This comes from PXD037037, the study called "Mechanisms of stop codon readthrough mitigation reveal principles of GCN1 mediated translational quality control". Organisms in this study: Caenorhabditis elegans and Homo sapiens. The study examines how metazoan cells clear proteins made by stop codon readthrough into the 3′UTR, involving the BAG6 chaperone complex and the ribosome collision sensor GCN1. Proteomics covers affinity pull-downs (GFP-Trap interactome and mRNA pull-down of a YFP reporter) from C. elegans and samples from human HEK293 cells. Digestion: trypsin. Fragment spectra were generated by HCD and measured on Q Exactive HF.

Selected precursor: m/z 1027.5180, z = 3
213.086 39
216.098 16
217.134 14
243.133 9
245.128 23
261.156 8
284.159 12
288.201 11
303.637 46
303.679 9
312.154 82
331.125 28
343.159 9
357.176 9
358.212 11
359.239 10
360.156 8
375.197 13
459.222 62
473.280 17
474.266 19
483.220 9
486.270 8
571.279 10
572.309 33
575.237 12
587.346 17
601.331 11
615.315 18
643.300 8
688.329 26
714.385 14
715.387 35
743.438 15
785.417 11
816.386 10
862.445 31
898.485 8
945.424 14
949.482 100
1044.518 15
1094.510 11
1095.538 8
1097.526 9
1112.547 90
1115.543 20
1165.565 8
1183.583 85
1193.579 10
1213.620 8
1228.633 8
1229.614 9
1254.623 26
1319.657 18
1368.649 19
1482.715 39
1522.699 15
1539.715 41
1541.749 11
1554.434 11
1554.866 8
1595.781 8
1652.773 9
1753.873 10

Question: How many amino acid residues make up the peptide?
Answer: It has 28 residues.

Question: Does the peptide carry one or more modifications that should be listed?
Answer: No, none to report.

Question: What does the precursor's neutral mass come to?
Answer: 3079.532 Da [(m/z − 1.00728) × 3].

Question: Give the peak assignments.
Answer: 288.201 y2 +IR, 359.239 y3 +A, 473.280 y4 +N, 601.331 y5 +Q, 715.387 y6 +N, 862.445 y7 +F, 949.482 y8 +S, 1112.547 y9 +Y, 1183.583 y10 +A, 1254.623 y11 +A, 1368.649 y12 +N, 1482.715 y13 +N, 1539.715 y14 +G, 1753.873 y16 +TL, 216.098 b2 +TN, 331.125 b3 +D, 575.237 b5 +PF, 688.329 b6 +I, 816.386 b7 +Q, 945.424 b8 +E, 1044.518 b9 +V, 1115.543 b10 +A, 1228.633 b11 +L, 1095.538 y9-NH3, 1165.565 y10-H2O, 1522.699 y14-NH3, 1097.526 b10-H2O, 213.086 int(DP), 217.134 int(PF-CO), 245.128 int(PF), 357.176 int(QEV), 358.212 int(PFI), 360.156 int(DPF), 486.270 int(PFIQ), 615.315 int(PFIQE), 714.385 int(PFIQEV)

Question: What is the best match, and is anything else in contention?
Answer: TNDPFIQEVALVTLGNNAAYSFNQNAIR (confidence 0.99)

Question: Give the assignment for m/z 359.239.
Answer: The ion y3 gives the peak at m/z 359.239; it corresponds to the last 3 residues (AIR), charge 1+.

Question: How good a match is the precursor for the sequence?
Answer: That is an error of -1.3 ppm, since the calculated m/z is 1027.5194.